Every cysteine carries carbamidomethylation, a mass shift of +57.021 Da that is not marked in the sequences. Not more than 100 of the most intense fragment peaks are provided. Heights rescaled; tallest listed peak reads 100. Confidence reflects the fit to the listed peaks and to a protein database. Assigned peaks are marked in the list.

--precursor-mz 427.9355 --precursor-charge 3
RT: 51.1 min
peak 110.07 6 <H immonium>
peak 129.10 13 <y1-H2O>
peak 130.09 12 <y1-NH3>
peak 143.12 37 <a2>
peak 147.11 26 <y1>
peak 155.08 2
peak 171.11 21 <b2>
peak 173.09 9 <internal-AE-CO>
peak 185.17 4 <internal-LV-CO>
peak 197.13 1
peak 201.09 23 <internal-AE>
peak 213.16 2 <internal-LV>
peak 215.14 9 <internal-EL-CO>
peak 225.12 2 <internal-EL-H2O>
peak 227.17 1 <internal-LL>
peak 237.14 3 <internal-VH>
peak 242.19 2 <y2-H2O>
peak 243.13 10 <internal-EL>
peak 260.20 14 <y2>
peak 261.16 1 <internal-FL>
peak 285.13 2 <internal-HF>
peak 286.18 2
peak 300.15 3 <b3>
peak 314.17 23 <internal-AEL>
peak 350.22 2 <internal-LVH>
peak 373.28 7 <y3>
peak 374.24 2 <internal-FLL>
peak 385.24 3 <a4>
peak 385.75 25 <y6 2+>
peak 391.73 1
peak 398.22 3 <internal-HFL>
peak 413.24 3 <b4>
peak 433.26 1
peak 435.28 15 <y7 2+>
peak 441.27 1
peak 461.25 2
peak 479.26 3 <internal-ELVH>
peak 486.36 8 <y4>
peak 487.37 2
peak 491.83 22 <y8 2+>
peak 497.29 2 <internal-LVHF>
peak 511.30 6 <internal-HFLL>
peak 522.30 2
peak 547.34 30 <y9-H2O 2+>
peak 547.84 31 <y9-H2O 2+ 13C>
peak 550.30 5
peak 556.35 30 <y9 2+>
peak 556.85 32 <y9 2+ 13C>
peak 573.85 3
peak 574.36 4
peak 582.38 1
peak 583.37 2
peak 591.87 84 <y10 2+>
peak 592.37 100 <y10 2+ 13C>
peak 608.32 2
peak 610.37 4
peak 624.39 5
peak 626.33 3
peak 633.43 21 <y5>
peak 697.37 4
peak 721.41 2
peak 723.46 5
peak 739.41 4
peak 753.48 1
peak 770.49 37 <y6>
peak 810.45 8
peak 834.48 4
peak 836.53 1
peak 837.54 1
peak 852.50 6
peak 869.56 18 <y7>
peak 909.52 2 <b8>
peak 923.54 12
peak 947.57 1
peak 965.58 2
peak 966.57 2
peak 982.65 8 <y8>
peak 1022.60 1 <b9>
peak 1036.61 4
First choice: VAELVHFLLLK (confidence 0.99)
Precursor error: -0.8 ppm
Share of listed intensity explained: 88%
Neutral mass: 1280.785 Da

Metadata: Ion dissociation was performed by HCD. The peptides are synthetic standards.